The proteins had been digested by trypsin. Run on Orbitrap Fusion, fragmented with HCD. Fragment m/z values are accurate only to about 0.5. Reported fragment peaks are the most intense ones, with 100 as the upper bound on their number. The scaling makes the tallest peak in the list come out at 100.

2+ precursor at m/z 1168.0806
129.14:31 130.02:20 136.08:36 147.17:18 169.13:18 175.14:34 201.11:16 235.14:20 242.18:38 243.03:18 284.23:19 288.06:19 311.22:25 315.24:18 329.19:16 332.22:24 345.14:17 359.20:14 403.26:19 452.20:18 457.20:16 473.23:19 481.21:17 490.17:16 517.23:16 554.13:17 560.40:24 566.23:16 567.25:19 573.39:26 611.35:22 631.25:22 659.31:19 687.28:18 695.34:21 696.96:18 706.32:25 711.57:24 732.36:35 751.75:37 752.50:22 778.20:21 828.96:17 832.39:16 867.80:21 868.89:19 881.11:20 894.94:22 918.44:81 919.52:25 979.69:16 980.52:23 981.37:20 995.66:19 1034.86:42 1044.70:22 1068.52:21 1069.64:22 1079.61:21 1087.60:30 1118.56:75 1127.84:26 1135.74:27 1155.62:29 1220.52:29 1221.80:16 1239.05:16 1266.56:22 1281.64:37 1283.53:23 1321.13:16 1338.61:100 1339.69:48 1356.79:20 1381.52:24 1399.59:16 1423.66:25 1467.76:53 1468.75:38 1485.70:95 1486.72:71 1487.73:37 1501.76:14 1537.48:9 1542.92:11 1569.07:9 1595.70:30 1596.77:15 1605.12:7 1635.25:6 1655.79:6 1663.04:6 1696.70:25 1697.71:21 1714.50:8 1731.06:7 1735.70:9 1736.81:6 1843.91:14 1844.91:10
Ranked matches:
  LQSYFTQEGYTVSVTASGAGLR (99%)
Mods: none | Monoisotopic mass: 2334.1492 Da | Precursor error: -1.1 ppm | Explained intensity: 38% | Bond coverage: 17 of 21 | Observed mass: 2334.147 Da | Residues the ladder does not order: L1-Q2, T11-V12, S13-V14, G18-A19
Peak assignments:
- y1, 175.14
- y2, 288.06
- y3, 345.14
- y5, 473.23
- y6, 560.40
- y7, 631.25
- y8, 732.36
- y10, 918.44
- y12, 1118.56
- y13, 1281.64
- y14, 1338.61
- y15, 1467.76
- y16, 1595.70
- y17, 1696.70
- y18, 1843.91
- b2, 242.18
- b3, 329.19
- b3-H2O, 311.22
- b8-NH3, 980.52
- b12-H2O, 1399.59
- a5, 611.35
- immonium Y, 136.08
- y10 13C, 919.52
- y14 13C, 1339.69
- y15 13C, 1468.75
- y16 13C, 1596.77
- y17 13C, 1697.71